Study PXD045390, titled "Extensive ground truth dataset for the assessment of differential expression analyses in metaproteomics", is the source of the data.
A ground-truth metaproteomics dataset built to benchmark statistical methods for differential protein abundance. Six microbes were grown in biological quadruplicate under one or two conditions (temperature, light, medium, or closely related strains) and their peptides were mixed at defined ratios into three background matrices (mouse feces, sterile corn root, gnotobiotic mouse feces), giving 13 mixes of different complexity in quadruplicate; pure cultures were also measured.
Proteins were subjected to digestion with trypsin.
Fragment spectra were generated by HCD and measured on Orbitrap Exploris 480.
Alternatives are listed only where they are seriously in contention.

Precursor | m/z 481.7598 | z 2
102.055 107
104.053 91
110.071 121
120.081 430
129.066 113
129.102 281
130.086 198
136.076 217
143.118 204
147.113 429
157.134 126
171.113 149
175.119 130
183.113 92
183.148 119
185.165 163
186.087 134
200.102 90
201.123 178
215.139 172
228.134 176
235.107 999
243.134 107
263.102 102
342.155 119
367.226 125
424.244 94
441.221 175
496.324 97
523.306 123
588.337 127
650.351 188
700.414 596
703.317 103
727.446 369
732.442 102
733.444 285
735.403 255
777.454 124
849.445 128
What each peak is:
235.107,a2
700.414,y6
120.081,immonium F
147.113,y1
129.102,y1-H2O
130.086,y1-NH3
441.221,int. GFHV
110.071,immonium H
342.155,int. GFH
703.317,b6
263.102,b2
496.324,y4
424.244,y7++
Proposed peptide: DFGFHVIK
Confidence: very strong, 99%
Modifications: none | Calculated monoisotopic mass: 961.5022 Da | Residues the ladder does not order: G3-F4, H5-V6